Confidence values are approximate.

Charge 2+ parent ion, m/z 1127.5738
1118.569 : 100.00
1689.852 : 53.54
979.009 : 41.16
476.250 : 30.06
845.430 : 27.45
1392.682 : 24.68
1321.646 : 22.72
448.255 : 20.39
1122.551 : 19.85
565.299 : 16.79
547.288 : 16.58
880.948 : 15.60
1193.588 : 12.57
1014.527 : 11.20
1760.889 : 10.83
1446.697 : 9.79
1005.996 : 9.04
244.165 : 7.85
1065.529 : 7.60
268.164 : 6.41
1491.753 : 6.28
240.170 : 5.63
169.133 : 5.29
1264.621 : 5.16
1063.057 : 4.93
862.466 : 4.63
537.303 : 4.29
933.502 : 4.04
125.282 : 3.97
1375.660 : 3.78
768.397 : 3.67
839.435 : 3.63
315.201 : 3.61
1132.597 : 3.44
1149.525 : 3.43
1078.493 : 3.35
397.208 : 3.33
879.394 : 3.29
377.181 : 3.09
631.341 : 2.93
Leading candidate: EPAPVAPTVAGAAGPEAHSSAAAPK - very high
PTMs: none
Elemental formula: C98H156N28O33
Calculated monoisotopic mass: 2253.1390 Da
Bond coverage: 17 of 24
Neutral mass: 2253.133 Da
Annotated peaks:
1118.569 : 100.00 [precursor-H2O++]
1689.852 : 53.54 [y19]
979.009 : 41.16 [y22++]
476.250 : 30.06 [b5-H2O]
845.430 : 27.45 [y19++]
1392.682 : 24.68 [y16]
1321.646 : 22.72 [y15]
448.255 : 20.39 [?]
1122.551 : 19.85 [y12]
565.299 : 16.79 [b6]
547.288 : 16.58 [b6-H2O]
880.948 : 15.60 [y20++]
1193.588 : 12.57 [y13]
1014.527 : 11.20 [y23++]
1760.889 : 10.83 [y20]
1446.697 : 9.79 [?]
1005.996 : 9.04 [b23++]
244.165 : 7.85 [y2]
1065.529 : 7.60 [y11]
268.164 : 6.41 [int(APV)]
1491.753 : 6.28 [y17]
240.170 : 5.63 [?]
169.133 : 5.29 [?]
1264.621 : 5.16 [y14]
1063.057 : 4.93 [y24++]
862.466 : 4.63 [b9]
537.303 : 4.29 [a6]
933.502 : 4.04 [b10]
125.282 : 3.97 [?]
1375.660 : 3.78 [y16-NH3]
768.397 : 3.67 [y8]
839.435 : 3.63 [y9]
315.201 : 3.61 [y3]
1132.597 : 3.44 [b13]
1149.525 : 3.43 [?]
1078.493 : 3.35 [?]
397.208 : 3.33 [?]
879.394 : 3.29 [?]
377.181 : 3.09 [b4-H2O]
631.341 : 2.93 [y7]

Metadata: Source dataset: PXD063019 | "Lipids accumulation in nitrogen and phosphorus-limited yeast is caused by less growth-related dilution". The study's record names Yarrowia lipolytica and Rhodotorula toruloides. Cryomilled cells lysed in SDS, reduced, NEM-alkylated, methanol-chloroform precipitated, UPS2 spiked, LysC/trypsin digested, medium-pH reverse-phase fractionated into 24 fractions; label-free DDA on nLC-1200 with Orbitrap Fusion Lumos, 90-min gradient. For digestion, trypsin was used. MS/MS fragmentation: HCD.